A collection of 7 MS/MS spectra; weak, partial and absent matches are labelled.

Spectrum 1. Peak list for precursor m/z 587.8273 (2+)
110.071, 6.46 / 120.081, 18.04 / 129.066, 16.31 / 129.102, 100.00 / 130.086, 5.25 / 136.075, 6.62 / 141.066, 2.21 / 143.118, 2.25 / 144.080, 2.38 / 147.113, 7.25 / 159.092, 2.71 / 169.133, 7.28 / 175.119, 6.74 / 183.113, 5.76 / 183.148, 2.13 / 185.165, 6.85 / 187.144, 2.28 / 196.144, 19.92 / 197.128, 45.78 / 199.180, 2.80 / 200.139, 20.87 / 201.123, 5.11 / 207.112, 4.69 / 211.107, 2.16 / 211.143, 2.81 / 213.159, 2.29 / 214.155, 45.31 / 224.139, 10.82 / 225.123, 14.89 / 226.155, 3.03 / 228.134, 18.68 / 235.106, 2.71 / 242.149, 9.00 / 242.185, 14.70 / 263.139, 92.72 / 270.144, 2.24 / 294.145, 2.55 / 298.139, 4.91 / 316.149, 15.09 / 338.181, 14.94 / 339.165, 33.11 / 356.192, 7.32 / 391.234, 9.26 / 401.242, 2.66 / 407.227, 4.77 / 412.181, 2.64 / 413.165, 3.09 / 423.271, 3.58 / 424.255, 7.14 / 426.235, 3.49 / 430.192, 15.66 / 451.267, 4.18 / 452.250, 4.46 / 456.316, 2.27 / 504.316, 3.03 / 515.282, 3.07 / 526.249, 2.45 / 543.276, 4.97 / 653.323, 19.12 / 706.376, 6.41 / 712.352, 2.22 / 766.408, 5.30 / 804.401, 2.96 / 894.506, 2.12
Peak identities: no ion series assigned
Putative peptide: unidentified

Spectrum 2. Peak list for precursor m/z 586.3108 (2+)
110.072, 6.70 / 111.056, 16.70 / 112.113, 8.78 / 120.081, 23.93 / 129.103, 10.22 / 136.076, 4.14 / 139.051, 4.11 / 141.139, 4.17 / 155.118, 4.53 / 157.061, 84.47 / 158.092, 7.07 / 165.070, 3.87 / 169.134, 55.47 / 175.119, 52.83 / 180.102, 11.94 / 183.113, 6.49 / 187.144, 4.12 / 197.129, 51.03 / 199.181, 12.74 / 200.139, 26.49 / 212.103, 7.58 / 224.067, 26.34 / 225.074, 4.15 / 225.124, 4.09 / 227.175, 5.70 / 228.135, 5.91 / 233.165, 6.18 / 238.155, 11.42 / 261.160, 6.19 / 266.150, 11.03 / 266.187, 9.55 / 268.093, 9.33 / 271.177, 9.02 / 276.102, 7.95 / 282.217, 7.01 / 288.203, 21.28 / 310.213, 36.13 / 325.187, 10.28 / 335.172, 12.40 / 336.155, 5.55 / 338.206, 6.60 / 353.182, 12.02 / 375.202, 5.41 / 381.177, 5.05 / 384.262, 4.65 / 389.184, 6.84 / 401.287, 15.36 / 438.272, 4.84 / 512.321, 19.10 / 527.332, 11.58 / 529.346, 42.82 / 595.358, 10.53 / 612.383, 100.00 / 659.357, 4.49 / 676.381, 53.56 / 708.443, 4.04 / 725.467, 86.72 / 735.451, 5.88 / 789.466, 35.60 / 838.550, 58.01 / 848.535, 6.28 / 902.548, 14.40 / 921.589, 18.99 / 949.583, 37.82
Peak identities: no ion series assigned
Putative peptide: no peptide assigned

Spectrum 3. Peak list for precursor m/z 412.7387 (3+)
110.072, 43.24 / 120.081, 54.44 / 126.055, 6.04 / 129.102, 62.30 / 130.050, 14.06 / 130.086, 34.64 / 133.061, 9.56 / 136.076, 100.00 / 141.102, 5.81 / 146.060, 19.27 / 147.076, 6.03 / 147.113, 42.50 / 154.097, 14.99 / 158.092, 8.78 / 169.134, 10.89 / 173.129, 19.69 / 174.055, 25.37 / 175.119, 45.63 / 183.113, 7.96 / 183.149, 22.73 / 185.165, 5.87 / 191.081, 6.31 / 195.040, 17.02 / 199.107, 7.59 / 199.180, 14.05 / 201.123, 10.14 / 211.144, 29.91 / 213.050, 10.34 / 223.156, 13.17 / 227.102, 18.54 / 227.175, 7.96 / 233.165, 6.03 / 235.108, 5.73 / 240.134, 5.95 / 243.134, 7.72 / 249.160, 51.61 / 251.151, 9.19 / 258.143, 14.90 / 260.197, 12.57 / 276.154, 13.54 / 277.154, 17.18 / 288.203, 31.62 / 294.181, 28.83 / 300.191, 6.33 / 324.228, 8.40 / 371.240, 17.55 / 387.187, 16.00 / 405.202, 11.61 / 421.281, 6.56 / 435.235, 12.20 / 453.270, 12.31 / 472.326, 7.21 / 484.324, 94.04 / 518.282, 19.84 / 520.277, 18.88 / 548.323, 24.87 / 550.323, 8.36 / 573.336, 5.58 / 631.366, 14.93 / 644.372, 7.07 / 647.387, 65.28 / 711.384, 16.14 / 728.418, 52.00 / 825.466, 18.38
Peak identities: no ion series assigned
Putative peptide: no reliable match

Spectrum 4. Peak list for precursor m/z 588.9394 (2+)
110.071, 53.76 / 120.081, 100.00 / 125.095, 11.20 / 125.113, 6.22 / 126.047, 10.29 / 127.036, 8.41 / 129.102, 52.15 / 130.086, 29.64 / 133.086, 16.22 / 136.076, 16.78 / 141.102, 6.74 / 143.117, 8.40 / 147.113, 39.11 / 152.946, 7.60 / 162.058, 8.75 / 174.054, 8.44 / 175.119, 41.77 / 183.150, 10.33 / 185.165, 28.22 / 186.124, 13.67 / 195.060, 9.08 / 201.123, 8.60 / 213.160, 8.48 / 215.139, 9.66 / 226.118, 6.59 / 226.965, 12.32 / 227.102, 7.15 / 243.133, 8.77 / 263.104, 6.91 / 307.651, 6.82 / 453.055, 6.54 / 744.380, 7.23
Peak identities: no ion series assigned
Putative peptide: no confident match

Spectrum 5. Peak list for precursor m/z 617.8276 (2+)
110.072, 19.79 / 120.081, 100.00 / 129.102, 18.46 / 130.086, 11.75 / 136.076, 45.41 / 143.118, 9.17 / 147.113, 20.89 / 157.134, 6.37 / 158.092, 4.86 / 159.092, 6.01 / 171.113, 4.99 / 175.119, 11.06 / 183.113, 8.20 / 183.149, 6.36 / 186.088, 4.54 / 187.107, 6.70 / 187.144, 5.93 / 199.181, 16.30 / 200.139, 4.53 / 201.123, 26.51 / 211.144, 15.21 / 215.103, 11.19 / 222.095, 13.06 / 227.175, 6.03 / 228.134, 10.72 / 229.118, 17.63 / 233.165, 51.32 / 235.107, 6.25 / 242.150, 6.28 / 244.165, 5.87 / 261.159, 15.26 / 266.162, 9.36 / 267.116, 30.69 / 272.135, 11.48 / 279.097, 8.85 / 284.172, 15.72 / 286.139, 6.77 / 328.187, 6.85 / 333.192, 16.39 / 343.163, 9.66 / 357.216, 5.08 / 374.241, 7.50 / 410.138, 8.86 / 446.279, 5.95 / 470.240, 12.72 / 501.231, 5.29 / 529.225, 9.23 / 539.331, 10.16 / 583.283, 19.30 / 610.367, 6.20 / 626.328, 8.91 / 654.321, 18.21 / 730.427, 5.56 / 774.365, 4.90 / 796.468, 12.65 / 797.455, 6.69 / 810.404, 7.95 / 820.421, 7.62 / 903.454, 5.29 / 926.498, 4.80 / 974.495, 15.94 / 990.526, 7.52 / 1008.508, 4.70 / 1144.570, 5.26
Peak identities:
mz,ion
120.081,immonium F
129.102,y1-H2O
130.086,y1-NH3
147.113,y1
159.092,immonium W
233.165,a2
261.159,b2
333.192,y2
343.163,internal-DNL
446.279,y3
903.454,y7
974.495,y8
Putative peptide: FLADDNLLWK 85%
PTMs: none; Monoisotopic mass: 1233.6394 Da; Precursor mass error: +1.0 ppm; Share of listed intensity explained: 34%

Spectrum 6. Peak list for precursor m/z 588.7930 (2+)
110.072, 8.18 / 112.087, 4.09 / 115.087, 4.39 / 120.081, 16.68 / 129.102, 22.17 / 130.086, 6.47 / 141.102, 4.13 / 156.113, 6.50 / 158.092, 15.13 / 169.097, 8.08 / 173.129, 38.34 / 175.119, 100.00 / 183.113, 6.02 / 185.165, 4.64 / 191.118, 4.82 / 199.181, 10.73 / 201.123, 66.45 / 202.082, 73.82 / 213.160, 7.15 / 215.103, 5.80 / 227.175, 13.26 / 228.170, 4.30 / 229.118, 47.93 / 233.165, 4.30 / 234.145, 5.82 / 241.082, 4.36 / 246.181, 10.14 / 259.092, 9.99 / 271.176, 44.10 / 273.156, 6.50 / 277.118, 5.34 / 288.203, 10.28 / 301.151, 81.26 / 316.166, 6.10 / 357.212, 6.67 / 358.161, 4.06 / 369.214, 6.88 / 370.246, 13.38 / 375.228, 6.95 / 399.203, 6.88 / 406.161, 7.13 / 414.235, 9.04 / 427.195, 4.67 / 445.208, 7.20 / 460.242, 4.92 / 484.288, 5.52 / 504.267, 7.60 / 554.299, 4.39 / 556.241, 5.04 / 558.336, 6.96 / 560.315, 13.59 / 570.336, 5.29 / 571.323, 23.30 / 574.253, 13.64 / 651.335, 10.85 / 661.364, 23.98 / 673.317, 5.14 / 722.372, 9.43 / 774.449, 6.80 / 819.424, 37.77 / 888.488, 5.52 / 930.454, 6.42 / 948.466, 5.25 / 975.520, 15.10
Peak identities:
mz,ion
120.081,immonium F
129.102,y1-H2O
130.086,y1-NH3
201.123,a2
228.170,y2-H2O
229.118,b2
246.181,y2
316.166,internal-PAF
357.212,y3-H2O
358.161,b3
375.228,y3
406.161,internal-FEE
445.208,internal-EPAF
504.267,y4
574.253,internal-PAFEE
651.335,y5
673.317,b6
722.372,y6
819.424,y7
930.454,y8-H2O
948.466,y8
Putative peptide: VEEPAFEEVK 99%
PTMs: none; Monoisotopic mass: 1175.5710 Da; Precursor mass error: +0.4 ppm; Share of listed intensity explained: 32%

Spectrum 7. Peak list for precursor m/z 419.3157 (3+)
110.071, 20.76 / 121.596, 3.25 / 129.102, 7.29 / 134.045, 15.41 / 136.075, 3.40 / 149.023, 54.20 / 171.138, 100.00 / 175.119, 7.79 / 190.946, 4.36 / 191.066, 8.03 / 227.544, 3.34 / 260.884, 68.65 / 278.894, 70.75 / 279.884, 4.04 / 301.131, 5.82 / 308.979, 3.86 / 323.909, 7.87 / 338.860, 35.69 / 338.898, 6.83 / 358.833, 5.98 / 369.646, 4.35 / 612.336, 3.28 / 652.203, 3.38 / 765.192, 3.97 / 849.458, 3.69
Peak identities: no ion series assigned
Putative peptide: no reliable match

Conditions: The study's record names Spodoptera frugiperda and Trichoplusia ni. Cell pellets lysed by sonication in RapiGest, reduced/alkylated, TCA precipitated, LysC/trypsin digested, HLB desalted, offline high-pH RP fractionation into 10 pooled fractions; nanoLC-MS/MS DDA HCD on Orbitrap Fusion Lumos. Digestion: trypsin. Processing: isotope clusters collapsed and converted to charge 1; other peaks left as measured.